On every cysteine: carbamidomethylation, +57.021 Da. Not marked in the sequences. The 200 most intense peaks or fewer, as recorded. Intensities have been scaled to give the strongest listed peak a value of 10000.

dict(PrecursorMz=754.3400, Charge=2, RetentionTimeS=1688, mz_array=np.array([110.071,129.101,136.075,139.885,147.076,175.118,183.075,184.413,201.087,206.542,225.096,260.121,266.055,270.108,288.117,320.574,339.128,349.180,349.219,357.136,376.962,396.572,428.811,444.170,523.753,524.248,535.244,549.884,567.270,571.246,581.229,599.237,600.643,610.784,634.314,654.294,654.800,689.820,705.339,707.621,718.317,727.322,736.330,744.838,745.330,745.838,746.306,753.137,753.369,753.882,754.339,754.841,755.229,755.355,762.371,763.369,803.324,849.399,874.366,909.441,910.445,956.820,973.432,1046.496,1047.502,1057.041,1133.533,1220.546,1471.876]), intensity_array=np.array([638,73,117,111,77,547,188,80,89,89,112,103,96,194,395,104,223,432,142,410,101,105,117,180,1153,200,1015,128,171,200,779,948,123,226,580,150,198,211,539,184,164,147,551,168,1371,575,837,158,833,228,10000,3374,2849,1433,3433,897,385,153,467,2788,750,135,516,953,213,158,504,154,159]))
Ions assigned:
175.12  y1 +R
349.18  y3 +SS
535.24  y5 +GE
634.31  y6 +V
705.34  y7 +A
762.37  y8 +G
909.44  y9 +F
1046.50  y10 +H
523.75  y10++
1133.53  y11 +S
567.27  y11++
1220.55  y12 +S
610.78  y12++
654.29  y13++ +S
689.82  y14++ +A
201.09  b2 +[+42.0106]-SA
288.12  b3 +S
599.24  b6 +SSH
746.31  b7 +F
803.32  b8 +G
874.37  b9 +A
973.43  b10 +V
183.08  b2-H2O
270.11  b3-H2O
357.14  b4-H2O
444.17  b5-H2O
581.23  b6-H2O
571.25  b12-H2O++
260.12  a3
718.32  a7
745.33  precursor-H2O++
754.34  precursor++
225.10  internal SH
110.07  imm H
654.80  y13++ iso1
745.84  precursor-H2O++ iso1
754.84  precursor++ iso1
763.37  y8 iso1
910.45  y9 iso1
1047.50  y10 iso1
Top candidate: [+42.0106]-SASSSHFGAVGESSR
Certainty: almost certain, 99%
Modified residues: acetylation on the N-terminus; Calculated mass: 1506.6699 Da; Mass error: -3.0 ppm; Intensity explained: 80%; Bond coverage: 12 of 14; Taxon: Homo sapiens; Precursor neutral mass: 1506.665 Da

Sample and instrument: The biological material was derived from Homo sapiens. The spectra were recorded with HCD fragmentation.